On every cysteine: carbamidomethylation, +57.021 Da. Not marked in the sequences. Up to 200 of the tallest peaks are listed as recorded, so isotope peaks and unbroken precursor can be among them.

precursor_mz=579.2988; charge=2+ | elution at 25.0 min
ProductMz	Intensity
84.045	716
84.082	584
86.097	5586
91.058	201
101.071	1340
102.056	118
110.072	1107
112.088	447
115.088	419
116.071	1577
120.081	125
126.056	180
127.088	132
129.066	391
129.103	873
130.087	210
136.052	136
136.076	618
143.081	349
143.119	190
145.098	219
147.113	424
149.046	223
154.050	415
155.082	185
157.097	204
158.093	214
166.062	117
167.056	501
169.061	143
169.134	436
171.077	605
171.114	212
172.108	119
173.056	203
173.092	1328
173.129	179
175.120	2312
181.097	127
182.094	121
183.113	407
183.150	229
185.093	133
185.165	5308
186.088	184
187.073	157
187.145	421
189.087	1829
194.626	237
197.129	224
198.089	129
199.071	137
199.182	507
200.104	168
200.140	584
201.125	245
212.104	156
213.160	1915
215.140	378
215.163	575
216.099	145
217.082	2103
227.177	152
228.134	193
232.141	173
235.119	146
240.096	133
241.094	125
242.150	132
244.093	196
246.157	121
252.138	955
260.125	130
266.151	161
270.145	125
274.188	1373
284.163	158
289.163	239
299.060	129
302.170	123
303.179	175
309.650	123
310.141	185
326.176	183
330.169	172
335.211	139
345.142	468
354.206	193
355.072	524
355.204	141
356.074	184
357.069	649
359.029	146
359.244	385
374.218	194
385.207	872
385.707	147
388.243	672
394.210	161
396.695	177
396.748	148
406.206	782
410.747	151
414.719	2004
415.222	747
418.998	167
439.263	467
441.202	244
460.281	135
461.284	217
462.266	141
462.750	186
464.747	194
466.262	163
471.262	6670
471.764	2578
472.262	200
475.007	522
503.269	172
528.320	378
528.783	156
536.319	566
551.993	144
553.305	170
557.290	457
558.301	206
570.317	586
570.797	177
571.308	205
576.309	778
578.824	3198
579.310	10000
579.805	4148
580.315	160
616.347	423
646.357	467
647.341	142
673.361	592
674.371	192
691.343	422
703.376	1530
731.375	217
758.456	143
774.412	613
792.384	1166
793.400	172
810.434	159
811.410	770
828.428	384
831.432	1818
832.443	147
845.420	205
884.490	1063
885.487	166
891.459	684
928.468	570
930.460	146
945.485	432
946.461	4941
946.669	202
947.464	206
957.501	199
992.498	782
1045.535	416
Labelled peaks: 175.120 y1 +R | 232.141 y2 +G | 388.243 y3 +R | 503.269 y4 +D | 309.650 y5^2+ +D | 731.375 y6 +L | 828.428 y7 +P | 414.719 y7^2+ | 471.262 y8^2+ +L | 528.783 y9^2+ +D | 217.082 b2 +TD | 330.169 b3 +L | 158.093 y1-NH3 | 810.434 y7-H2O | 811.410 y7-NH3 | 406.206 y7-NH3^2+ | 462.750 y8-NH3^2+ | 199.071 b2-H2O | 189.087 a2 | 302.170 a3 | 570.797 precursor-NH3^2+ | 86.097 imm L/I | 112.088 imm R-NH3 | 415.222 y7^2+ isotope | 471.764 y8^2+ isotope | 472.262 y8^2+ 2nd isotope
First choice: TDLPLDDRGR (0.98)
Precursor mass error: -0.5 ppm | Intensity explained: 27% | Cleavages seen: 9 of 9 | Protein: NADH dehydrogenase (FRAAL6227, Q0RCH4) | Position in protein: 278-287 | Species: Frankia alni | Observed mass: 1156.583 Da

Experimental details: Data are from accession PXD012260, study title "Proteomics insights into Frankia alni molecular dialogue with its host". Species of origin: Frankia alni ACN14a. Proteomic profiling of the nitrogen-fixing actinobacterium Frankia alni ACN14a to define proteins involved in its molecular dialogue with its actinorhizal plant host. The proteins were cleaved with trypsin. Data acquired on Q Exactive.